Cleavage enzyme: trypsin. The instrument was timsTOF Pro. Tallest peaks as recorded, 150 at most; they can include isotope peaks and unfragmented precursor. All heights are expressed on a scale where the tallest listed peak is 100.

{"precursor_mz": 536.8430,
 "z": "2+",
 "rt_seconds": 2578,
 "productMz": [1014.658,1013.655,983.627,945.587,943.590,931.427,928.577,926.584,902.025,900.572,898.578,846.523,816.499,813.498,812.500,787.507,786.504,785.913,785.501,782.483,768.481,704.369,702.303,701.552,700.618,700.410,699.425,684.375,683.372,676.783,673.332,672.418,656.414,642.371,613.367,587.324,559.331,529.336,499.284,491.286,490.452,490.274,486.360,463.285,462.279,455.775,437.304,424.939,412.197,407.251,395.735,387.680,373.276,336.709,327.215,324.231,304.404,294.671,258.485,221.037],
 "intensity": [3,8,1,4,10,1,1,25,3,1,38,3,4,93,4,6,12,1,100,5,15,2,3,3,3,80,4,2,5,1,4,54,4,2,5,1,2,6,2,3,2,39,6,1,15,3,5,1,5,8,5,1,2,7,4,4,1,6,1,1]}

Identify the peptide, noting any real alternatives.
RIGYPIIIK (prob. 99%)

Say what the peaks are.
b(3) (327.215); y(3) (373.276); b(7)^2 (407.251); a(4) (462.279); a(4) isotope (463.285); y(4) (486.360); b(4) (490.274); a(5) (559.331); b(5) (587.324); a(6) (672.418); b(6)-17 (683.372); b(6)-17 isotope (684.375); b(6) (700.410); a(7) (785.501); a(7) isotope (786.504); a(7) 2nd isotope (787.507); b(7) (813.498); a(8) (898.578); b(8) (926.584)

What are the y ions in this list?
y3 and y4.

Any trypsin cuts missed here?
The enzyme failed to cut after R1, giving a count of 1.